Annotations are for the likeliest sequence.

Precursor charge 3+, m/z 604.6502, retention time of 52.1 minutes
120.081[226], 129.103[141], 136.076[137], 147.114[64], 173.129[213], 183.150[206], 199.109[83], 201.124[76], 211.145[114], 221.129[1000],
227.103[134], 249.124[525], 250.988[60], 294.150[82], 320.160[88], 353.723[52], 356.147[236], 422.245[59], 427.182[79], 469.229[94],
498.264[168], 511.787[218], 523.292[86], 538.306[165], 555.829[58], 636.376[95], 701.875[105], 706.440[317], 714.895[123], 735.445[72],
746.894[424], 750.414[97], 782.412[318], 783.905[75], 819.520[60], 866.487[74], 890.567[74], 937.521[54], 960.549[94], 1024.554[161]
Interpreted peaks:
147.114,y1
294.150,y2
422.245,y3
523.292,y4
636.376,y5
735.445,y6
866.487,y7
937.521,y8
1024.554,y9
746.894,y13(2+)
498.264,y13(3+)
782.412,y14(2+)
249.124,b2
320.160,b3
129.103,y1-H2O
714.895,y13-CH4SO(2+)
750.414,y14-CH4SO(2+)
221.129,a2
173.129,int IS-CO
199.109,int PE-CO
201.124,int IS
227.103,int PE
356.147,int PEE
427.182,int APEE
469.229,int PEEI
120.081,F immonium
Proposed peptide: TFAPEEISAMVLTKM(+15.99)K, secure, 99%
Elemental formula: C80H134N18O25S2
Theoretical neutral mass: 1810.9209 Da
Backbone bonds with an ion: 11 of 15
Protein's organism: Homo sapiens
Neutral mass: 1810.929 Da
Residues whose order the peaks leave open: T1-F2, P4-I7

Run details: The sample was taken from Homo sapiens. Proteins were cut into peptides with trypsin. Fragmentation was done with HCD.